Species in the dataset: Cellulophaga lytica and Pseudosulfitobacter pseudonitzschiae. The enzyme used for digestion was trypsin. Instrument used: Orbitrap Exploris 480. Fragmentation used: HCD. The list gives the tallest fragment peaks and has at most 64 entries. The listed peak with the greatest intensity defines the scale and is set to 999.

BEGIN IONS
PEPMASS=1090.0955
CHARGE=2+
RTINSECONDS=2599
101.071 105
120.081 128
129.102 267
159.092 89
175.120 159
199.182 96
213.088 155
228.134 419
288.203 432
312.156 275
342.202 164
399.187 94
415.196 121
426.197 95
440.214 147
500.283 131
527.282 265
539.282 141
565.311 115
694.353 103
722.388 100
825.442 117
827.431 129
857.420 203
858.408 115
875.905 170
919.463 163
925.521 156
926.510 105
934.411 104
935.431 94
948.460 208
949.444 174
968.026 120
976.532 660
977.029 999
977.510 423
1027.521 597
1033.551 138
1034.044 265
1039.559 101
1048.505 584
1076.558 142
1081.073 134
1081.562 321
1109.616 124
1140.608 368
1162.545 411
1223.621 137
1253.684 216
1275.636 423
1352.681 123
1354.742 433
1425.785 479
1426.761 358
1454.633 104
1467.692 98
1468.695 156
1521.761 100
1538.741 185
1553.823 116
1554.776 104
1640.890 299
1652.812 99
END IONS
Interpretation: INPDVSKATLLGIYENLYR
Confidence: almost certain
Other contenders: none
PTMs: none
Elemental formula: C99H159N25O30
Share of listed intensity explained: 51%
Backbone bonds with an ion: 13 of 18
Source protein: RagB/SusD domain-containing protein (Celly_0666, F0RB99)
Protein positions: 43-61
Neutral mass: 2178.176 Da
Fragment ions: 175.12 y1 | 228.13 b2 | 312.16 internal PDV | 399.19 internal PDVS | 426.20 internal NPDV | 440.21 b4 | 527.28 internal PDVSK | 539.28 b5 | 565.31 y4 | 694.35 y5 | 825.44 b8 | 857.42 y6 | 926.51 b9 | 968.03 y17-NH3^2 | 976.53 y17^2 | 977.03 y17^2 isotope | 1027.52 y8 | 1033.55 y18^2 | 1034.04 y18^2 isotope | 1081.07 p-H2O^2 | 1081.56 p-NH3^2 | 1140.61 y9 | 1253.68 y10 | 1354.74 y11 | 1425.79 y12 | 1640.89 y14
Probable co-eluting peptide: IIDWLADEFKSEESIDLR, charge 2, m/z 1090.05; its peaks: 288.20 y2 | 342.20 b3 | 827.43 b7 | 948.46 y8 | 1076.56 y9 | 1223.62 y10 | 1467.69 y12 | 1538.74 y13